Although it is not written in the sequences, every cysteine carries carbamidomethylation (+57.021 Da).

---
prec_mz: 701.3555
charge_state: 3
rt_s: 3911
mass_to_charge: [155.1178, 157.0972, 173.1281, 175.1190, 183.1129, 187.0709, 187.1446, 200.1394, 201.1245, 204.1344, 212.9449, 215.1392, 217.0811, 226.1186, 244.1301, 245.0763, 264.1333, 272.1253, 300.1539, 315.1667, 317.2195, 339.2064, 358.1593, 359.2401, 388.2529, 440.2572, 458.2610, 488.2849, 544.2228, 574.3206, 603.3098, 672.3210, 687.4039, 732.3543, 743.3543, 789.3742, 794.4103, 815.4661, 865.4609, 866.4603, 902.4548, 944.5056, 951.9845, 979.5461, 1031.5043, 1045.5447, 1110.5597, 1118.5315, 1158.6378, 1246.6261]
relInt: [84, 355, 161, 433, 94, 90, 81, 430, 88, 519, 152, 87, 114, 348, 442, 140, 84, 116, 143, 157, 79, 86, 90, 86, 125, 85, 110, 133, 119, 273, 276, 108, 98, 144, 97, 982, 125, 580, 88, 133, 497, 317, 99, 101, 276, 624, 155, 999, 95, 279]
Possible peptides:
* AKDELDALKSELGEDEIAR 90%
Modifications: none | Mass error: -4.4 ppm | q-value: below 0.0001 | Protein: Ribosome-recycling factor (frr, A0A4Y4B2C8) | Residues: 136-154 | Neutral mass: 2101.045 Da | Order taken from the database: A1-K2, E4-D6, I17-A18
Fragment annotation: 175.12: y1; 183.11: b2-NH3; 187.07: internal DA; 200.14: b2; 217.08: internal SE; 245.08: internal DE; 300.15: internal LDA; 315.17: b3; 358.16: internal DEL; 359.24: y3; 488.28: y4; 603.31: y5; 672.32: b6; 732.35: y6; 743.35: b7; 789.37: y7; 902.45: y8; 1031.50: y9; 1118.53: y10; 1246.63: y11
Likely co-fragmented peptide: GVSLTEGALGEAIGK, 2+, precursor 701.38. Ions: 157.10: b2; 204.13: y2; 244.13: b3; 317.22: y3; 388.25: y4; 458.26: b5; 574.32: y6; 687.40: y7; 815.47: y9; 944.51: y10; 1158.64: y12

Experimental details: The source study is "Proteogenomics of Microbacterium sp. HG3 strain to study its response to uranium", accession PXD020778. The sample comes from Microbacterium sp. Recorded for this sample: strain: HG3. Digestion was done with trypsin. The instrument was Q Exactive HF.